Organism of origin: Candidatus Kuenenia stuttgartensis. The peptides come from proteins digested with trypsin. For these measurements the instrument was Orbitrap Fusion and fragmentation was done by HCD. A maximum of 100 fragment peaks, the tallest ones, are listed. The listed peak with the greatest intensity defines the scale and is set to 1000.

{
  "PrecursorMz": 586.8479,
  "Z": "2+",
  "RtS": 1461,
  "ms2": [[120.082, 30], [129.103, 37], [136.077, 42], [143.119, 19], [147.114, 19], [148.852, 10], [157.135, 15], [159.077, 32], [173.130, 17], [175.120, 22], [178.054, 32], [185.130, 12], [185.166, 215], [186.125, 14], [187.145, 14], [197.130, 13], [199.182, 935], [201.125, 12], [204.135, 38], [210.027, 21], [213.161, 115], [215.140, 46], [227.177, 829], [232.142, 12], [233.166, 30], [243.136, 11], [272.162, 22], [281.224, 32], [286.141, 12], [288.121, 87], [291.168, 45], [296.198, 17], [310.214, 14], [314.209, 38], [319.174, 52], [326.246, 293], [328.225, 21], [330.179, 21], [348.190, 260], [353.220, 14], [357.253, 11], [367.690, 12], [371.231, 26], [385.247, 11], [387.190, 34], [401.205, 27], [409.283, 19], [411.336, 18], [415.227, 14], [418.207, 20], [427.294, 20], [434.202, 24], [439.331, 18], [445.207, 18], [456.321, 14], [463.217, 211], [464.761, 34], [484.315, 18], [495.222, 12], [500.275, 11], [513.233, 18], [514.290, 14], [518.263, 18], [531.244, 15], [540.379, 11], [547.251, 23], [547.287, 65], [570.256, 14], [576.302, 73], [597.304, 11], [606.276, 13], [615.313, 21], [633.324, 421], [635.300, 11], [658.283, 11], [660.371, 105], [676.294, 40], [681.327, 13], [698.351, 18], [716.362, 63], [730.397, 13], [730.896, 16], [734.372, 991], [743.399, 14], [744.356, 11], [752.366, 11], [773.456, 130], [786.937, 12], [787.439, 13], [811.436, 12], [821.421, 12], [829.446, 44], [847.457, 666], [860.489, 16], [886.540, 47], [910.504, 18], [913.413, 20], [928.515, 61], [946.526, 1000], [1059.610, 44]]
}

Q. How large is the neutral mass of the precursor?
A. 1171.681 Da, from (m/z − 1.00728) × 2.

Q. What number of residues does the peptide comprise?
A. 12 residues long.

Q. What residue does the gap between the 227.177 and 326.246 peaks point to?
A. The observed gap, 99.069, agrees with the residue mass of valine (V), 99.068.

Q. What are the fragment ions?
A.
y1	147.114
y2	204.135
y3	291.168
y4	348.190
y5	463.217
y6	576.302
y7	633.324
y8	734.372
y8^2+	367.690
y9	847.457
y10	946.526
y11	1059.610
b2	227.177
b3	326.246
b4	439.331
b5	540.379
y1-H2O	129.103
y2-H2O	186.125
y4-H2O	330.179
y5-H2O	445.207
y7-H2O	615.313
y8-H2O	716.362
y9-H2O	829.446
y9-H2O^2+	415.227
y10-H2O	928.515
y10-H2O^2+	464.761
a2	199.182
a4	411.336
internal TG	159.077
internal IV-CO	185.166
internal IT-CO	187.145
internal IT-H2O	197.130
internal IV	213.161
internal IT	215.140
internal ITG	272.162
internal GID	286.141
internal VIT-H2O	296.198
internal VIT	314.209
internal VITG	371.231
internal ITGI	385.247
internal TGID	387.190
internal IVIT	427.294

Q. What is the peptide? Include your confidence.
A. LIVITGIDGSGK (0.99)

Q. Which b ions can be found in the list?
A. b2, b3, b4 and b5.